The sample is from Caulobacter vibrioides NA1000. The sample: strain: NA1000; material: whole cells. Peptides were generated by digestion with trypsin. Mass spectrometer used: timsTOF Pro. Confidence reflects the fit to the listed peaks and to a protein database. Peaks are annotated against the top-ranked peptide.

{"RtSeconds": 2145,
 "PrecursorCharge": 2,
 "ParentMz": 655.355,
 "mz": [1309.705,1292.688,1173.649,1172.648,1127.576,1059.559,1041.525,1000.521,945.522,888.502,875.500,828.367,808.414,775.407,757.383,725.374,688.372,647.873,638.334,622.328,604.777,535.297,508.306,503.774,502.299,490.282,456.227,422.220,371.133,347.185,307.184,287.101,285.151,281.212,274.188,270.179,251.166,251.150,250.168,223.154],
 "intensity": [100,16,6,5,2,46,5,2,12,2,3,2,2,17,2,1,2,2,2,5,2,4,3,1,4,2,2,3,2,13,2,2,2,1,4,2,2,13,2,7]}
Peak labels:
274.188 y2
502.299 y4
688.372 y5
775.407 y6
888.502 y7
945.522 y8
1059.559 y9
1172.648 y10
251.150 b2
422.220 b4
535.297 b5
622.328 b6
808.414 b7
347.185 b3-H2O
223.154 a2
1309.705 prec
1173.649 y10 13C
Ranking:
* HLNGLSWVEVR [99%]
Matched intensity: 80% | Cleavages seen: 8 of 10 | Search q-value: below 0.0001 | Source protein: Methyltransferase (CCNA_01056, A0A0H3C6D5) | Position in protein: 271-281 | Observed mass: 1308.695 Da | Order not fixed by the main ion series: V8-E9, V10-R11